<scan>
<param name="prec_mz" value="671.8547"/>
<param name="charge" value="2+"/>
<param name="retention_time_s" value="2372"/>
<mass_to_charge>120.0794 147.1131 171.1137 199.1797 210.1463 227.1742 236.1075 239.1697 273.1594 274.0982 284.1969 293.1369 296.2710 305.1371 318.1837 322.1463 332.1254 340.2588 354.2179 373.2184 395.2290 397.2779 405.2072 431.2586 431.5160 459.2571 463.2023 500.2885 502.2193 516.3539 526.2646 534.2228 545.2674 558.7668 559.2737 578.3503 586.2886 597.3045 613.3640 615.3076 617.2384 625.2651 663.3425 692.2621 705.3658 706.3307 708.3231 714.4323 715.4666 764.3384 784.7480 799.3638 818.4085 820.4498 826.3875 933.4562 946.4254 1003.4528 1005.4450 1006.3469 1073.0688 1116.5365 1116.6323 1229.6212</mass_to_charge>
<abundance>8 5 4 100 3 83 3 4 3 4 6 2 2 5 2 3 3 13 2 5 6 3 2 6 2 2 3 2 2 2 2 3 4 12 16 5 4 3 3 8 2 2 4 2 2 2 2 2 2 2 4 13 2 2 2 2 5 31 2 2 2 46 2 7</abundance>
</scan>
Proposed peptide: LLLGFSDAMTFK
Est. probability: 0.50
Lower-ranked matches: ILLGFSDAMTFK, probability 0.50
Neutral mass: 1341.695 Da
Peak assignments under the best match: 147.1131 y1 +K | 395.2290 y3 +TF | 526.2646 y4 +M | 597.3045 y5 +A | 799.3638 y7 +SD | 946.4254 y8 +F | 1003.4528 y9 +G | 1116.5365 y10 +L | 558.7668 y10++ | 1229.6212 y11 +L | 615.3076 y11++ | 227.1742 b2 +LL | 340.2588 b3 +L | 397.2779 b4 +G | 613.3640 b6-H2O | 199.1797 a2 | 663.3425 precursor-NH3++ | 171.1137 internal-LG | 284.1969 internal-LLG | 120.0794 F immonium | 559.2737 y10++ M+1

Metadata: Species sampled: Homo sapiens. Proteomic effects of CRISPR/Cas9-mediated POR knockdown in the human hepatic cell line HepaRG were studied. Two independent POR knockdown lines were compared with a vector control line using label-free LC-MS/MS, with three biological replicates each. Sample details: strain: HepaRG; material: differentiated HepaRG cells; genotype: vector control. The proteins had been digested by trypsin. Instrument | 6550 iFunnel Q-TOF LC/MS.